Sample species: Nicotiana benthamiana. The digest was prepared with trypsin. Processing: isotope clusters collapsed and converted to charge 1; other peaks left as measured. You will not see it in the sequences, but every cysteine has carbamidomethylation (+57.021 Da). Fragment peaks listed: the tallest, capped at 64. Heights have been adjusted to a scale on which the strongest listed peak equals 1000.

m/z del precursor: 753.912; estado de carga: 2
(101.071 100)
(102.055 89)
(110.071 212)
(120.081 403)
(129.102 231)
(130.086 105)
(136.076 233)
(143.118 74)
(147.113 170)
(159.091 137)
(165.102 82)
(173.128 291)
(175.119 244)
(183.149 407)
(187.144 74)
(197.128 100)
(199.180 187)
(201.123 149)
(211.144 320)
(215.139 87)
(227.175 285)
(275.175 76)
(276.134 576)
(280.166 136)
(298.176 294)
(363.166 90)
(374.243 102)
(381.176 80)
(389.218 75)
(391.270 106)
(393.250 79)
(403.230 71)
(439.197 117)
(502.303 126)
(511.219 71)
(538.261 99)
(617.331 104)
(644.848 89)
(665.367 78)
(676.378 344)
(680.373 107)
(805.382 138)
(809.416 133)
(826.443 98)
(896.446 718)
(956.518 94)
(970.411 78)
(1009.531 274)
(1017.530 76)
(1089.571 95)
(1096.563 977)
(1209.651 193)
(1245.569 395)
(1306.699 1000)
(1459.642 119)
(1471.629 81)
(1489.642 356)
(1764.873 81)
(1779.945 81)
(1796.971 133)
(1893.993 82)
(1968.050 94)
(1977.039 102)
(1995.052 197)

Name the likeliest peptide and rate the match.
{"SLPLSISETQYLR": "99%"}

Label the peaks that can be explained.
101.071 Q immonium
102.055 E immonium
136.076 Y immonium
173.128 a2
175.119 y1
201.123 b2
280.166 b3-H2O
298.176 b3
393.250 b4-H2O
644.848 y11-H2O²⁺
680.373 y5
809.416 y6
896.446 y7
1009.531 y8
1096.563 y9
1209.651 y10
1306.699 y11